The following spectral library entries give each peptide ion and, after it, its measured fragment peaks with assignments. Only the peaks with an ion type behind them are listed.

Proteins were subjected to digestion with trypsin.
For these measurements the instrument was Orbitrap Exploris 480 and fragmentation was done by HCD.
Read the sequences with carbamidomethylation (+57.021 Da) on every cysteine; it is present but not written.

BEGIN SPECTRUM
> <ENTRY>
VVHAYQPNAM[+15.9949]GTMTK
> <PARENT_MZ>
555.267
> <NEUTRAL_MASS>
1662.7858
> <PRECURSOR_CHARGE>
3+
|Ion m/z|RelativeIntensity %|Ion|
|:-:|:-:|:-:|
|130.09|39|y1-NH3|
|212.10|43|int PN|
|248.16|34|y2|
|336.20|62|b3|
|407.24|34|b4|
|483.72|39|y9++|
|537.26|67|y5|
|570.30|34|b5|
|684.30|37|y6|
|698.36|100|b6|
END SPECTRUM
Probability: 0.95

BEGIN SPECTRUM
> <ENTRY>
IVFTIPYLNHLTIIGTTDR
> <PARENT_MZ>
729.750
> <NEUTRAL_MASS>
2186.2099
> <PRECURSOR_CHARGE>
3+
|Ion m/z|RelativeIntensity %|Ion|
|:-:|:-:|:-:|
|120.08|36|Imm-F|
|136.07|16|Imm-Y|
|175.12|21|y1|
|185.16|61|a2|
|213.16|36|b2|
|231.11|11|int FT-H2O|
|249.12|11|int FT|
|261.12|9|int PY|
|443.26|17|b4-H2O|
|549.26|15|y5|
|662.34|10|y6|
|677.37|9|y12++|
|798.43|11|y14-H2O++|
|807.43|100|y14++|
|863.97|11|y15++|
|864.47|18|y15++ 13C|
|876.47|28|y8|
|914.50|12|y16++|
|988.02|23|y17++|
|989.55|17|y9|
|1126.61|16|y10|
|1613.87|19|y14|
END SPECTRUM
Probability: 0.90